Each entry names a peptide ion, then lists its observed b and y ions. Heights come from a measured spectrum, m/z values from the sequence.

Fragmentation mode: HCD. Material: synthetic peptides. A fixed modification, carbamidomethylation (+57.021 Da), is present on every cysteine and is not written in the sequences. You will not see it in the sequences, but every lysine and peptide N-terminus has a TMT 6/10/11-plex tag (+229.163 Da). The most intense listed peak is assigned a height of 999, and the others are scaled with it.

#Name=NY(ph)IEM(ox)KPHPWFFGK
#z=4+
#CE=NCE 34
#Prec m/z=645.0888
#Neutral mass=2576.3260
m/z | Intensität | Zuordnung
--- | --- | ---
290.686 | 20 | y3^2+
344.213 | 20 | b1
376.276 | 110 | y1
433.297 | 529 | y2
457.260 | 40 | y5^2+
505.787 | 709 | y6^2+
523.263 | 260 | b8^3+
555.614 | 140 | b9^3+
574.316 | 10 | y7^2+
580.366 | 879 | y3
583.662 | 60 | y10^3+
617.640 | 340 | b10^3+
622.843 | 130 | y8^2+
666.663 | 240 | b11^3+
667.335 | 470 | b6^2+
715.686 | 70 | b12^3+
715.861 | 20 | b7^2+
727.434 | 999 | y4
784.391 | 809 | b8^2+
829.369 | 60 | b4
913.513 | 110 | y5
1010.566 | 130 | y6

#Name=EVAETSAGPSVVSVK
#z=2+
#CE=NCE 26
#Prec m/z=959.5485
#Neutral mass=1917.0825
m/z | Intensität | Zuordnung
--- | --- | ---
359.213 | 529 | b1
376.276 | 999 | y1
458.281 | 609 | b2
475.344 | 280 | y2
529.318 | 420 | b3
562.376 | 889 | y3
658.361 | 779 | b4
661.445 | 460 | y4
759.409 | 539 | b5
760.513 | 50 | y5
846.441 | 460 | b6
917.478 | 739 | b7
944.598 | 609 | y7
974.499 | 639 | b8
1001.619 | 989 | y8
1071.552 | 20 | b9
1072.656 | 360 | y9
1158.584 | 100 | b10
1159.688 | 360 | y10
1257.652 | 180 | b11
1260.736 | 380 | y11
1356.721 | 300 | b12
1389.779 | 160 | y12
1443.753 | 120 | b13
1460.816 | 240 | y13
1542.821 | 140 | b14
1559.884 | 120 | y14

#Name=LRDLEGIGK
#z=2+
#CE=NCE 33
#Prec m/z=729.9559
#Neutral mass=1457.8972
m/z | Intensität | Zuordnung
--- | --- | ---
343.254 | 140 | b1
376.276 | 969 | y1
433.297 | 629 | y2
499.355 | 380 | b2
546.381 | 170 | y3
558.832 | 130 | y8^2+
603.403 | 999 | y4
614.382 | 669 | b3
732.445 | 190 | y5
845.529 | 649 | y6
856.509 | 759 | b5
913.530 | 80 | b6
960.556 | 380 | y7
1026.615 | 110 | b7
1083.636 | 200 | b8
1116.657 | 130 | y8

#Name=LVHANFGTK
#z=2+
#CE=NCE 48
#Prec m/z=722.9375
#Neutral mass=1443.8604
m/z | Intensität | Zuordnung
--- | --- | ---
343.254 | 999 | b1
376.276 | 180 | y1
442.323 | 500 | b2
477.323 | 70 | y2
534.345 | 130 | y3
579.382 | 180 | b3
650.419 | 40 | b4
681.413 | 70 | y4
764.462 | 40 | b5
795.456 | 70 | y5
866.493 | 50 | y6
1003.552 | 20 | y7

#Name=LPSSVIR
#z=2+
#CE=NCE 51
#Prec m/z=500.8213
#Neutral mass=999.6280
m/z | Intensität | Zuordnung
--- | --- | ---
175.119 | 999 | y1
288.203 | 120 | y2
343.254 | 859 | b1
387.271 | 40 | y3
440.307 | 40 | b2
474.303 | 70 | y4
527.339 | 250 | b3
561.336 | 70 | y5
614.371 | 280 | b4
658.388 | 190 | y6